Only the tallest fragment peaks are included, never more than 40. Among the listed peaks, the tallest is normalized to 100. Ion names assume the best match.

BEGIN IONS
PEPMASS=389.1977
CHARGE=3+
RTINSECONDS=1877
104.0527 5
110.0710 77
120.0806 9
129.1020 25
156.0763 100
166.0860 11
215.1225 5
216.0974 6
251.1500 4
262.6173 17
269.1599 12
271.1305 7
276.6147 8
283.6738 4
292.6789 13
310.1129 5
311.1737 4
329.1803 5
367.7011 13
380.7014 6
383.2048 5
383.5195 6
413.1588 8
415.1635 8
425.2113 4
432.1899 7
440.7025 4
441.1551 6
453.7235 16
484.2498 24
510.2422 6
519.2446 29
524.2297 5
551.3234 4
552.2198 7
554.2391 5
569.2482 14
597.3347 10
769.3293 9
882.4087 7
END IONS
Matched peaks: y1 +H = 156.0763, y2 +L = 269.1599, y3 +N = 383.2048, y4 +T = 484.2498, y5 +L = 597.3347, y6^2 +H = 367.7011, y7^2 +D = 425.2113, y8^2 +G = 453.7235, y9^2 +M = 519.2446, b4 = 432.1899, b5 +H = 569.2482, y2-H2O = 251.1500, y9-H2O^2 = 510.2422, b4-NH3 = 415.1635, b5-NH3 = 552.2198, b5-NH3^2 = 276.6147, b8-NH3^2 = 440.7025, prec-NH3^3 = 383.5195, internal-TN = 216.0974, internal-GDH = 310.1129, internal-LTN = 329.1803, internal-MGDH = 441.1551, immonium M = 104.0527, immonium H = 110.0710
ID: KMGDHLTNLH (confident)
Modifications: none
Chemical formula: C49H80N16O15S
Mass error: +0.3 ppm
Intensity explained: 73%
Backbone bonds with an ion: 9 of 9
Protein: Ferritin light chain (FTL, P02792)
Residues: 144-153
Protein's organism: Homo sapiens
Measured neutral mass: 1164.571 Da
Order not fixed by the main ion series: none

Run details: Species sampled: Homo sapiens. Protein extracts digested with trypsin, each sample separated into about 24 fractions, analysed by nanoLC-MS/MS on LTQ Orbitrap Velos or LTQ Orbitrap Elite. Fragmentation by HCD.